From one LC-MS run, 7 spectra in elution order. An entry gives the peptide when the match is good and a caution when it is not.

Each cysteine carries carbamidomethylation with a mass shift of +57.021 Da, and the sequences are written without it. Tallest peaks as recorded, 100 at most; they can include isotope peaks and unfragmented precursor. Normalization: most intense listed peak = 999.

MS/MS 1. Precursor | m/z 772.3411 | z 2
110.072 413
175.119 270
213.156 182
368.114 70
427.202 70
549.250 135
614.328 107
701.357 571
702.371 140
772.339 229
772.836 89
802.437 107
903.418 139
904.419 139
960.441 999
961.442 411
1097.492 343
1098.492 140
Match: unassigned

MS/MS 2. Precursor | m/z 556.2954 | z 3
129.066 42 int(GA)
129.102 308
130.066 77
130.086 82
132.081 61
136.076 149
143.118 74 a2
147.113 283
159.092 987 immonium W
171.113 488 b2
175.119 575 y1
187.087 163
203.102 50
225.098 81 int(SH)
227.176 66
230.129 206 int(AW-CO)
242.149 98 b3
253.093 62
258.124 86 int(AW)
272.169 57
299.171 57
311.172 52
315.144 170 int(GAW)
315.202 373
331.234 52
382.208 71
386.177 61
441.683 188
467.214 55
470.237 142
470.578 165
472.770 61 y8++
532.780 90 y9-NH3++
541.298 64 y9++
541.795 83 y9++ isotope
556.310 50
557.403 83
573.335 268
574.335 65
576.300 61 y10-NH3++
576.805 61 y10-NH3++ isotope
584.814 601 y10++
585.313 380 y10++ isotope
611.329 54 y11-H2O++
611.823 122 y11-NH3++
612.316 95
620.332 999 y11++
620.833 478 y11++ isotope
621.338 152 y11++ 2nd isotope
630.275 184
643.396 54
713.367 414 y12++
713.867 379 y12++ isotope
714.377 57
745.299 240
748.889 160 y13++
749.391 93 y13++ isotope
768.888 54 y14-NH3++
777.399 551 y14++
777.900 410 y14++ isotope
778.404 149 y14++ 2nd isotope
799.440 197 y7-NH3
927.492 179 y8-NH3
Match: IGAWASHQSR(+14.02)PLSSR - 20% / IGAWASHQSRPLSSR(+14.02) - 5% / something unlisted - 75%
Same sequence; the site is what is uncertain.

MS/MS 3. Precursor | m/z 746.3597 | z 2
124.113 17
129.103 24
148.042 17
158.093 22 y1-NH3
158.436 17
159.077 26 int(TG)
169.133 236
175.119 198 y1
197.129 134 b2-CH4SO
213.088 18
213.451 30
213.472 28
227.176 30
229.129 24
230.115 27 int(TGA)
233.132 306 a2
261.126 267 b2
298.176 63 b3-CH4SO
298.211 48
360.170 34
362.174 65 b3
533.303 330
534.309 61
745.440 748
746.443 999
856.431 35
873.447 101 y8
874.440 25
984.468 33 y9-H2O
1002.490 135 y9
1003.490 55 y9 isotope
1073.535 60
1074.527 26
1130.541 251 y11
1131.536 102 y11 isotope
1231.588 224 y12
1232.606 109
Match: M(+15.99)LTGAEQPD(+14.02)SGSIR - 25% / something unlisted - 75%

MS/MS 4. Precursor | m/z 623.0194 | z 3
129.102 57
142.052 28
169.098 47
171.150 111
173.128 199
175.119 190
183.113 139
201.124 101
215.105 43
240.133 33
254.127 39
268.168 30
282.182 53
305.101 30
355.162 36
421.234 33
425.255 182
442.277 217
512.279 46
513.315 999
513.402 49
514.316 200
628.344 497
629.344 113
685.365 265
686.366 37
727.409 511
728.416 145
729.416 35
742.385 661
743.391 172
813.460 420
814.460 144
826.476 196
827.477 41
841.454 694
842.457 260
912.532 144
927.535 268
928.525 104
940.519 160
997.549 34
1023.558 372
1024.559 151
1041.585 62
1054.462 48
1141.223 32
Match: unidentified

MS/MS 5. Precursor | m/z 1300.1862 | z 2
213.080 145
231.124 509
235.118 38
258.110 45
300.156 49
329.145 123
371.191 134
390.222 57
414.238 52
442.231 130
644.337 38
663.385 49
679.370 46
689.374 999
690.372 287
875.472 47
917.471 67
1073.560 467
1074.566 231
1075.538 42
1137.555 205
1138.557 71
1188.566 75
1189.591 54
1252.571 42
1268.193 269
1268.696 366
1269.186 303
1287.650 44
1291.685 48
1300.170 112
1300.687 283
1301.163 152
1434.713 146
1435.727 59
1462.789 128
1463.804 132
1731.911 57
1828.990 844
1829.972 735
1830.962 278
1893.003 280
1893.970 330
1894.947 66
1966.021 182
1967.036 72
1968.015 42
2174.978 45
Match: no confident match

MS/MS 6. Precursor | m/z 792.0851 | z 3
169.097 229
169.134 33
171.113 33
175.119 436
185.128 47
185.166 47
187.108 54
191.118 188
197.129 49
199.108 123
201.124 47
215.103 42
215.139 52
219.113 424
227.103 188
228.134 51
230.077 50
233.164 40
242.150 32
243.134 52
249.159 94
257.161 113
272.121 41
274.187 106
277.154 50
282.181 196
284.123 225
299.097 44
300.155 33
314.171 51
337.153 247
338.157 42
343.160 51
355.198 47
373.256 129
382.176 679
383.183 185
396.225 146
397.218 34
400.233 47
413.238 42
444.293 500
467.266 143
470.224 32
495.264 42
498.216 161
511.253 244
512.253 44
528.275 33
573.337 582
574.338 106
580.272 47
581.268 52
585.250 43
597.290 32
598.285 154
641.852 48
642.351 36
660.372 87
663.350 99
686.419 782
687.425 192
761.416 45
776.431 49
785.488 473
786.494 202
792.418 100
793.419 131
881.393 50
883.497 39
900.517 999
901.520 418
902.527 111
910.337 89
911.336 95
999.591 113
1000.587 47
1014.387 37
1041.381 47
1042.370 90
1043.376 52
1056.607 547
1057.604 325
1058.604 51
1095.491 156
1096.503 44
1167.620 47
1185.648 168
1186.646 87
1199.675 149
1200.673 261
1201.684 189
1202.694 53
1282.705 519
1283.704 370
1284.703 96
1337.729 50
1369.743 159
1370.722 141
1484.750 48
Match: no reliable match

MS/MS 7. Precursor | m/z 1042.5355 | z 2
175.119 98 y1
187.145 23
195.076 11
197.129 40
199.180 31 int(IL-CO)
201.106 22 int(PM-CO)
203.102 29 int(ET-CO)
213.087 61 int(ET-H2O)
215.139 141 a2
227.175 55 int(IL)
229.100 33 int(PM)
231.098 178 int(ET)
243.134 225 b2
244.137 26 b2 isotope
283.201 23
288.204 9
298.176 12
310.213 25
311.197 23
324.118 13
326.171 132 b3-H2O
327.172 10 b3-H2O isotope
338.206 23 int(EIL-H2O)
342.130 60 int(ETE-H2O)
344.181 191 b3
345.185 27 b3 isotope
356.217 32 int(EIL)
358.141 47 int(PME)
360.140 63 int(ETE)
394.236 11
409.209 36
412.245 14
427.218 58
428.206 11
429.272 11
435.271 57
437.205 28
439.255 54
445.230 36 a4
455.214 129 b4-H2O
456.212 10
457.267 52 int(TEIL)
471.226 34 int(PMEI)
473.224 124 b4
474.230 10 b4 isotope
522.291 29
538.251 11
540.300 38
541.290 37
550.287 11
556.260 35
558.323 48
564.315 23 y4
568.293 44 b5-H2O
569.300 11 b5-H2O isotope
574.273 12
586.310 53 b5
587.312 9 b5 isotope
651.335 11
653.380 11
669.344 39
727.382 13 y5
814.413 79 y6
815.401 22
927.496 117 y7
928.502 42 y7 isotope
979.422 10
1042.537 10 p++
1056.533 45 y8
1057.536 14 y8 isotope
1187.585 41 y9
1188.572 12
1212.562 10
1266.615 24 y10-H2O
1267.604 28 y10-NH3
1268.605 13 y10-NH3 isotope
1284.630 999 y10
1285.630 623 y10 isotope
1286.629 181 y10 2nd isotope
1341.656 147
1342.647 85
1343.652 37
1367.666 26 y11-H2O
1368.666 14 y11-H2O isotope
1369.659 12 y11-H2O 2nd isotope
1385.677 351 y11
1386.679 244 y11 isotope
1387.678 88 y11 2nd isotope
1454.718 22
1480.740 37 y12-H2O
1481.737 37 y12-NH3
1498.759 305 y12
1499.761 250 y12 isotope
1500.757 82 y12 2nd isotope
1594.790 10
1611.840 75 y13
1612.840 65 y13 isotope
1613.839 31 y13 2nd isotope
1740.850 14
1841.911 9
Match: LETEILTPMEISYE(+14.02)FVR - 65% / LETEILTPMEISYEFVR(+14.02) - 10% / something unlisted - 25%
Same sequence; the site is what is uncertain.

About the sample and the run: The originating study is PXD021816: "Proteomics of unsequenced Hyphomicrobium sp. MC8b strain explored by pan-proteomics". Source species: Hyphomicrobium sp. MC8b. Sample details: strain: MC8b; material: cells; medium: mineral minimal medium; time: exponential phase; genome: PRJEB40967. Proteins were cut into peptides with trypsin. The mass spectrometer used for acquisition was Q Exactive HF.